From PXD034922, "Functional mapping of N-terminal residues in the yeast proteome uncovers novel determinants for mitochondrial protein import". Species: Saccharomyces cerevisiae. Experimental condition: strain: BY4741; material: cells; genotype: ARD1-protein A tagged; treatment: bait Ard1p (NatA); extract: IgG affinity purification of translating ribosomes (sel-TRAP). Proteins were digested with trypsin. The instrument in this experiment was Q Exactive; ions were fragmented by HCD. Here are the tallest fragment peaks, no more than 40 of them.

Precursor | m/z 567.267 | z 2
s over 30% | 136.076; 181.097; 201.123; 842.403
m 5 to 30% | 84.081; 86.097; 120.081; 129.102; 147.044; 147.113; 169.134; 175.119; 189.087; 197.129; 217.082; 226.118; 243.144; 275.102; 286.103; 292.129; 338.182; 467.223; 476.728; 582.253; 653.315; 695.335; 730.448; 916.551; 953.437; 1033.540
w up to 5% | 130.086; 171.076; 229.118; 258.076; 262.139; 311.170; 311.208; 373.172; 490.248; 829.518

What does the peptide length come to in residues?
8 residues.

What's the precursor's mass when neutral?
1132.519 Da, found by subtracting 1.00728 from the m/z and multiplying the difference by 2.

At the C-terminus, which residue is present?
Arginine (R).

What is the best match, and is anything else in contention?
YQFLDEYR - firm, 99%

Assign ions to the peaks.
86.10 imm L/I; 120.08 imm F; 136.08 imm Y; 175.12 y1; 201.12 internal LD-CO; 229.12 internal LD; 275.10 b2-NH3; 292.13 b2; 338.18 y2; 467.22 y3; 476.73 y7-H2O²⁺; 582.25 y4; 695.34 y5; 842.40 y6; 953.44 y7-NH3

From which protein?
rRNA biogenesis protein RRP36 (RRP36, Q12481), residues 177 to 184.

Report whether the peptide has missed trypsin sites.
There are none.